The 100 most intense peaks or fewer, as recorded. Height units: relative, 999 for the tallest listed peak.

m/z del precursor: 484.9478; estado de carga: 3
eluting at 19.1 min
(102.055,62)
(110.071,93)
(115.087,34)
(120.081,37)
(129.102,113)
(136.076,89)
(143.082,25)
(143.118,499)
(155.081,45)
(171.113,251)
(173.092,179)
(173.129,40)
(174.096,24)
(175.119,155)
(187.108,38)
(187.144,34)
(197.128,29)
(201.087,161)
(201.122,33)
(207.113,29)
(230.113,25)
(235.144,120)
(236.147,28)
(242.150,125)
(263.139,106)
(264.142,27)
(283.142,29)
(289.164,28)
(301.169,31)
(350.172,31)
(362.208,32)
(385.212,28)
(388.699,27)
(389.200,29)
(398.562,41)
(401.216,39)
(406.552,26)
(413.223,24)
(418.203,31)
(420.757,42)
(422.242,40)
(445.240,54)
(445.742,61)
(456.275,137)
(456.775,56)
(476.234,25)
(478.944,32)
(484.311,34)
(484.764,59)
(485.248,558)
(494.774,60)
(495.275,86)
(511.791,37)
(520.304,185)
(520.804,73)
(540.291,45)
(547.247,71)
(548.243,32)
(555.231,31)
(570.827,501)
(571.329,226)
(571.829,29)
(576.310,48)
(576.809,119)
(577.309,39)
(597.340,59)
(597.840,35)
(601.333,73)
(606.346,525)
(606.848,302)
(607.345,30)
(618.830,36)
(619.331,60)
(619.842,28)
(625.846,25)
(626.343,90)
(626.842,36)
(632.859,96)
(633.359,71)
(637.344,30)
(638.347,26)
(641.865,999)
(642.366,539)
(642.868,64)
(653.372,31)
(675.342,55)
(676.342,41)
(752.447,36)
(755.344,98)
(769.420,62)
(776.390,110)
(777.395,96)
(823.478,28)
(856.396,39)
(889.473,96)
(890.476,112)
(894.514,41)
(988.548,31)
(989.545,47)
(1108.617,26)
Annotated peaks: imm. E 102.055, int AA-CO 115.087, int AA 143.082, a2 143.118, int AT-H2O 155.081, b2 171.113, int AT 173.092, int AT+i 174.096, y1 175.119, int TQ 230.113, b3 242.150, y3 401.216, y7(2+) 420.757, y8(2+) 456.275, y8(2+)+i 456.775, p-H2O(3+) 478.944, y9-NH3(2+) 511.791, y9(2+) 520.304, y9(2+)+i 520.804, y4-NH3 540.291, y10(2+) 570.827, y10(2+)+i 571.329, y10(2+)+2i 571.829, y11-H2O(2+) 597.340, y11-H2O(2+)+i 597.840, y11(2+) 606.346, y11(2+)+i 606.848, y11(2+)+2i 607.345, y12-H2O(2+) 632.859, y12-H2O(2+)+i 633.359, y12(2+) 641.865, y12(2+)+i 642.366, y12(2+)+2i 642.868, y5-NH3 653.372, y6-NH3 752.447, y7-NH3 823.478, y8-NH3 894.514
Suggested sequence: GLAATQAAVLRPER
ID confidence: 0.99
Lower-ranked matches: nothing close
Elemental formula: C62H109N21O19 | Calculated mass: 1451.8209 Da | Matched intensity: 60% | From protein: Pyruvate kinase (Amuc_0431, B2UNF7) | Residues: 382-395 | Protein's organism: Akkermansia muciniphila | Precursor neutral mass: 1451.822 Da
Probable co-eluting peptide: AEVYVLTKEEGGR [z=3] - b2 201.087, y3 289.164, y4 418.203, y5 547.247, y6 675.342, y7 776.390, y8 889.473, y9 988.548

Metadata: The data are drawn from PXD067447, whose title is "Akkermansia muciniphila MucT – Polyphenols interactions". The sample under study is from Akkermansia muciniphila ATCC BAA-835. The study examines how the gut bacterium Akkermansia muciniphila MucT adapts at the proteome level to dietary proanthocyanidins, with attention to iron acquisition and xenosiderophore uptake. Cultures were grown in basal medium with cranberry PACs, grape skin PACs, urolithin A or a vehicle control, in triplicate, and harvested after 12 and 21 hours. Conditions of this sample: strain: MucT (ATCC BAA-835); material: cells; medium: basal medium; treatment: vehicle control; time: 21 h. Digestion was done with trypsin. Instrument: Orbitrap Exploris 480, HCD.